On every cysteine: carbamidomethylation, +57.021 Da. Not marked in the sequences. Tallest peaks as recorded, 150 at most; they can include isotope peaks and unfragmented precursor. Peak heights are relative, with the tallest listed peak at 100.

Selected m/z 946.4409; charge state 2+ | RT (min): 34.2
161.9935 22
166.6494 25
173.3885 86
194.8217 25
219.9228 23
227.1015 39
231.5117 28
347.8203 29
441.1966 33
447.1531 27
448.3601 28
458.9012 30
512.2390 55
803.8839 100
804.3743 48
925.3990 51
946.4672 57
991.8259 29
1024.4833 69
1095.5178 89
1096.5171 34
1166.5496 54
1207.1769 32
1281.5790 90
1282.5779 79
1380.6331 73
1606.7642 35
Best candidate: VGEPEVDAAVDCVGFEAK (probable)
Elemental formula: C81H126N20O30S
Cleavages seen: 7 of 17
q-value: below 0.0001
From protein: Glutathione-independent formaldehyde dehydrogenase (fdhA, A0A0D8FW21)
Residues: 260-277
Species: Ferrimicrobium acidiphilum
Measured neutral mass: 1890.867 Da
Cleavage: one end was not made by the enzyme
Fragment annotation: 925.3990 is y8, 1024.4833 is y9 +V, 1095.5178 is y10 +A, 1166.5496 is y11 +A, 1281.5790 is y12 +D, 1380.6331 is y13 +V, 1606.7642 is y15 +PE, 803.8839 is y15(2+), 512.2390 is b5, 227.1015 is int EP, 441.1966 is int PEVD, 1096.5171 is y10+i, 1282.5779 is y12+i

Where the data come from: Taxonomy: Ferrimicrobium acidiphilum DSM 19497. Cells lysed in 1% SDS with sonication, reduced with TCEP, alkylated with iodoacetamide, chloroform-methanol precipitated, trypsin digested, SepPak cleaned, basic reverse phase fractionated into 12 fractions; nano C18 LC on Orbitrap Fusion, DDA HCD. Recorded for this sample: run type: fraction series; strain: DSM 19497; material: cells; fraction: basic reverse phase fraction 04. Protease used: trypsin. Spectra from Orbitrap Fusion, fragmentation method HCD.